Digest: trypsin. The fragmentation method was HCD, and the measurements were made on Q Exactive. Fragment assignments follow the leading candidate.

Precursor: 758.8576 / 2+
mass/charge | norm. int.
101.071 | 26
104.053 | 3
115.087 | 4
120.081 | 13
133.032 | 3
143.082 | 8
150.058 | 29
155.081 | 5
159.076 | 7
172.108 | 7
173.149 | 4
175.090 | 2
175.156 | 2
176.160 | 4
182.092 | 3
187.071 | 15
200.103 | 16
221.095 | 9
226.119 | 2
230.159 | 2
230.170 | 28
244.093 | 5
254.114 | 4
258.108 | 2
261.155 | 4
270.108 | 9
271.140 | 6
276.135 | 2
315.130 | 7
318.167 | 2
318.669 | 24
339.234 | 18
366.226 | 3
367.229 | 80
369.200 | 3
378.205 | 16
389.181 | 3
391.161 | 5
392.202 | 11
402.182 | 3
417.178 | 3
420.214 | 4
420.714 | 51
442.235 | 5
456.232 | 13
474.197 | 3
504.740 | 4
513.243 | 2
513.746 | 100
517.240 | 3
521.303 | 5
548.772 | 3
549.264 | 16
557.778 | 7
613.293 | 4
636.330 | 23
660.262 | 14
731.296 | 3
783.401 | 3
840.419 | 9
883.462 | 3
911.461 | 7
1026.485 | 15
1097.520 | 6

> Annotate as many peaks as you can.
{"101.071": "imm. Q", "104.053": "imm. M", "115.087": "internal AA-CO", "120.081": "imm. F", "143.082": "internal AA", "150.058": "y1", "155.081": "internal PG", "159.076": "internal AD-CO", "172.108": "internal AQ-CO", "187.071": "internal AD", "200.103": "internal AQ", "221.095": "y2", "230.170": "whole tag", "244.093": "internal GAD", "258.108": "internal ADA", "270.108": "internal PGD", "271.140": "internal AQA", "276.135": "internal FGA", "315.130": "internal DAQ", "339.234": "a1", "367.229": "b1", "391.161": "internal DFGA", "402.182": "y4-H2O", "417.178": "internal PGDF", "420.714": "b6++", "456.232": "b7++", "474.197": "y5-NH3", "504.740": "b8-H2O++", "513.746": "b8++", "521.303": "b3", "549.264": "b9++", "613.293": "b10++", "636.330": "b4", "660.262": "y7-NH3", "783.401": "b5", "840.419": "b6", "883.462": "a7", "911.461": "b7", "1026.485": "b8", "1097.520": "b9"}

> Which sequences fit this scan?
1) (+229.16)-HPGDFGADAQAAM, probability 0.99

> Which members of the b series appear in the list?
b1, b3, b4, b5, b6, b7, b8, b9 and b10.